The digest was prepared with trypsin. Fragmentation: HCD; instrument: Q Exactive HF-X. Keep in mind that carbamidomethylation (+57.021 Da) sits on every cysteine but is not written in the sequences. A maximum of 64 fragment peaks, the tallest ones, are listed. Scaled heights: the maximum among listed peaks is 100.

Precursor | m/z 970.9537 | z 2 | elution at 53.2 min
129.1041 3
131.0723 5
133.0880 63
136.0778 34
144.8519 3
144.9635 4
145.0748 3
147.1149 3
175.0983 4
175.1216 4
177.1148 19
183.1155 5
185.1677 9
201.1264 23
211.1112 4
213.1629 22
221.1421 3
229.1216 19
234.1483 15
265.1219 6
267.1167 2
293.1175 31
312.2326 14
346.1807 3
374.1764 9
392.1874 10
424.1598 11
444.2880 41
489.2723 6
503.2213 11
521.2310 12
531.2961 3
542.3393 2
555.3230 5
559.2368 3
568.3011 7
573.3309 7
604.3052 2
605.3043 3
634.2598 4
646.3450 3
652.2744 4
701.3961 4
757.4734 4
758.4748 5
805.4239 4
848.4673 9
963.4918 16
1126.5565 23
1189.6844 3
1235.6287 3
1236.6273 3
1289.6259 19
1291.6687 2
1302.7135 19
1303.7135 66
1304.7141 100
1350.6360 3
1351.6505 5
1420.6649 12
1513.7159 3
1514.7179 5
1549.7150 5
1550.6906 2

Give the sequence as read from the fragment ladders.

Precursor at m/z 970.9537 and 2+, hence neutral mass 1939.893 Da.

From a start of water plus a proton (19.018), the y ions read from the C-terminal end:
y1 147.1149: +128.0971 = K
y2 234.1483: +87.0334 = S
y4 444.2880: +210.1397 = a gap consistent with L/I + P
y5 573.3309: +129.0429 = E
y6 701.3961: +128.0652 = Q
y7 848.4673: +147.0712 = F
y8 963.4918: +115.0245 = D
y9 1126.5565: +163.0647 = Y
y10 1289.6259: +163.0694 = Y
y11 1420.6649: +131.0390 = M
y12 1549.7150: +129.0501 = E
Remaining mass between the last y ion and MH+: 391.19 = an unassigned stretch

b series, read from the N-terminus, starting from a proton (1.007):
b2 229.1216: +228.1143 = a gap consistent with D + L/I, or E + V
b3 392.1874: +163.0658 = Y
b4 521.2310: +129.0436 = E
b5 652.2744: +131.0434 = M

Combined: [gap 228.1143]YEMYYDFQE[gap 210.1397]SK. These steps give only the mass of each gap.

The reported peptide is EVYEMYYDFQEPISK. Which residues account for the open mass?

228.1143 Da is EV, whose residues add up to 228.111.
210.1397 Da is PI, whose residues add up to 210.137.
Its calculated mass is 1939.855 Da, and the precursor gives 1939.893.

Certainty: very strong
Ion assignments: 444.2880 is y4, 136.0778 is immonium Y, 1126.5565 is y9, 201.1264 is a2, 229.1216 is b2, 1289.6259 is y10, 963.4918 is y8, 234.1483 is y2, 521.2310 is b4, 1420.6649 is y11, 424.1598 is YEM internal, 503.2213 is b4-H2O, 392.1874 is b3, 848.4673 is y7, 374.1764 is b3-H2O, 573.3309 is y5, 555.3230 is y5-H2O, 1549.7150 is y12, 652.2744 is b5, 701.3961 is y6, 634.2598 is b5-H2O, 211.1112 is b2-H2O, 147.1149 is y1, 129.1041 is y1-H2O